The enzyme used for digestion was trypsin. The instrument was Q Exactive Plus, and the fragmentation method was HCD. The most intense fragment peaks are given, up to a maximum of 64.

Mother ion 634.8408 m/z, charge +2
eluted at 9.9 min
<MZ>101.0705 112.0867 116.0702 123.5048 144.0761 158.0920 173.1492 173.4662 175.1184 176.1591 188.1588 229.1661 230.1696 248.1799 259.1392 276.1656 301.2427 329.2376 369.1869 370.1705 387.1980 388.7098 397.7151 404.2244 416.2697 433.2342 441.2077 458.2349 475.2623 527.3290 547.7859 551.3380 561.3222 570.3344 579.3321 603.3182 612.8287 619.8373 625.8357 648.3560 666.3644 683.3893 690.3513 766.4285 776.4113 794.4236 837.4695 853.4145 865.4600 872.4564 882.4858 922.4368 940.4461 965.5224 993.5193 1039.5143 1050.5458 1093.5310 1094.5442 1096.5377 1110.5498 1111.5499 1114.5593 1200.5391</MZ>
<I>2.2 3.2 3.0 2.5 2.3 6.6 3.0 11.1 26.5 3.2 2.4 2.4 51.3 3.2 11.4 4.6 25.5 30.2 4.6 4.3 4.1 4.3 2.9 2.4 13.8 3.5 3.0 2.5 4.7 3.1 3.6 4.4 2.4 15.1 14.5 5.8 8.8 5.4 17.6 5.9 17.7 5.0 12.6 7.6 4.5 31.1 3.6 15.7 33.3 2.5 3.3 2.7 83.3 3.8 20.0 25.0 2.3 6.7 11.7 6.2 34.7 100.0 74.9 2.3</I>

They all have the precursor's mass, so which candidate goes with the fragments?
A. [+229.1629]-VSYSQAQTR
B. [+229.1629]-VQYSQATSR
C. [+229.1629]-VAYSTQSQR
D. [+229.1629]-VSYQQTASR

The answer is A, [+229.1629]-VSYSQAQTR. Match counts for b and y ions: 15 for A, 3 for B, 3 for C and 7 for D.

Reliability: 99%
Annotation: 175.1184 y1 +R | 276.1656 y2 +T | 404.2244 y3 +Q | 475.2623 y4 +A | 603.3182 y5 +Q | 690.3513 y6 +S | 853.4145 y7 +Y | 940.4461 y8 +S | 329.2376 b1 +[+229.1629]-V | 416.2697 b2 +S | 579.3321 b3 +Y | 666.3644 b4 +S | 794.4236 b5 +Q | 865.4600 b6 +A | 993.5193 b7 +Q | 158.0920 y1-NH3 | 259.1392 y2-NH3 | 387.1980 y3-NH3 | 458.2349 y4-NH3 | 922.4368 y8-H2O | 561.3222 b3-H2O | 648.3560 b4-H2O | 776.4113 b5-H2O | 301.2427 a1 | 551.3380 a3 | 766.4285 a5 | 837.4695 a6 | 965.5224 a7 | 625.8357 precursor-H2O²⁺ | 101.0705 immonium Q | 112.0867 immonium R-NH3 | 230.1696 cleaved tag